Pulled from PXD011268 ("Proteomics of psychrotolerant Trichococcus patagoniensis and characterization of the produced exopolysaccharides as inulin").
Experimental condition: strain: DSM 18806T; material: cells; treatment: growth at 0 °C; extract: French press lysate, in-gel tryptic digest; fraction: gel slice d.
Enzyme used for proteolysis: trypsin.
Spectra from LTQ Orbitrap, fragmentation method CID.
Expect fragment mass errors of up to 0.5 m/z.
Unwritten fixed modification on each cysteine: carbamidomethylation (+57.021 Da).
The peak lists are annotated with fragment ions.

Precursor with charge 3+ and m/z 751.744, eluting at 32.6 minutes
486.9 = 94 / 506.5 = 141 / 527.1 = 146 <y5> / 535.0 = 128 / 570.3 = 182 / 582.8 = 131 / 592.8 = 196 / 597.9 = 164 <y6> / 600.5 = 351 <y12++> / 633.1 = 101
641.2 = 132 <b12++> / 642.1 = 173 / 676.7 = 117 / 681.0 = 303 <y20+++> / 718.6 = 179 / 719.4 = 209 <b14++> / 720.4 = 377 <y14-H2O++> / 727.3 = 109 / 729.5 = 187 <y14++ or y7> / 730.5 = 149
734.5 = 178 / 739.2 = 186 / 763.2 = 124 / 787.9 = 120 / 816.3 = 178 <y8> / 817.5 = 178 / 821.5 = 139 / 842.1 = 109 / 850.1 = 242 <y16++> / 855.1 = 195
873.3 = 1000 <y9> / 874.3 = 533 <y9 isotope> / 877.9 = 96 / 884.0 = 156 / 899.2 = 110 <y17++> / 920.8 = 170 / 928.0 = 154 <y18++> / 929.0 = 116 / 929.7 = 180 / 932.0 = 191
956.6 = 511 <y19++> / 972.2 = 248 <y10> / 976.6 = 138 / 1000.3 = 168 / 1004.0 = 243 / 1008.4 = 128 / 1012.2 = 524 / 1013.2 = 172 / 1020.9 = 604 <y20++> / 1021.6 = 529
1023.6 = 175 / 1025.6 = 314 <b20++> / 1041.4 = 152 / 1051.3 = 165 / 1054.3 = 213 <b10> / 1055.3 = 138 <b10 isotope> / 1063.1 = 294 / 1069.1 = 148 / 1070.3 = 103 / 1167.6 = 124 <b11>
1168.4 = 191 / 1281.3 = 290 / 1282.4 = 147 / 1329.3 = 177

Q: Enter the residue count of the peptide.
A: The peptide is 22 residues long.

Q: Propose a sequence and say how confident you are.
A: VIEGGVKIEELNVGSMAHSVGK
Certainty: 99%

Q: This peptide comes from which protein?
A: PTS system mannose-specific EIIAB component (C8U37_10881, A0A2T5IL11), residues 253 to 274.